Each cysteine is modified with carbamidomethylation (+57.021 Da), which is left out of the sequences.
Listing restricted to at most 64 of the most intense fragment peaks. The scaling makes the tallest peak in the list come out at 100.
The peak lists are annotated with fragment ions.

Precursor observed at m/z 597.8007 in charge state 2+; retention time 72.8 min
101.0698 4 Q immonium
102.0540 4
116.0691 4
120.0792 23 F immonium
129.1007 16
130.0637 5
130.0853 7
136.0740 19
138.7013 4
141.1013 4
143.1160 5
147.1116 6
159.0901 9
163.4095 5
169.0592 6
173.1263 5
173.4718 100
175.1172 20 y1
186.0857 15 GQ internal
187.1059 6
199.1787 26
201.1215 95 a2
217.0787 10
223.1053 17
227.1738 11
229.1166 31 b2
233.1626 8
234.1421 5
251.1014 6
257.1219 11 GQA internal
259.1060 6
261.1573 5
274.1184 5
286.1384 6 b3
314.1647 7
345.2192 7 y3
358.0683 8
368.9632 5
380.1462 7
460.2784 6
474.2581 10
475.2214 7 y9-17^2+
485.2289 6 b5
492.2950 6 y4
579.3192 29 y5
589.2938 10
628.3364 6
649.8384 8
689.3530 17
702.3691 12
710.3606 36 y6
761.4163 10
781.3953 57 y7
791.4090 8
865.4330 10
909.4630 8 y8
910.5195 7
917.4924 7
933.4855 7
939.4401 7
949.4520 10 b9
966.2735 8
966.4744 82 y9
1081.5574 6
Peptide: DIGQAMSFVAR
Estimated probability: 0.99
PTMs: none | Molecular formula: C51H83N15O16S | Calculated mass: 1193.5863 Da | Explained intensity: 49% | Cleavages seen: 9 of 10 | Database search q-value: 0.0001 | Measured neutral mass: 1193.587 Da | Residues whose order the peaks leave open: D1-I2

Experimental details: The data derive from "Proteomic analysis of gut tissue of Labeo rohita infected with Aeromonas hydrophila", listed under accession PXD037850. Derived from Labeo rohita. Recorded for this sample: material: intestine tissue; treatment: vehicle (PBS injection); time: 48 hours post infection. Digested with trypsin. Fragmentation: HCD; instrument: Orbitrap Fusion.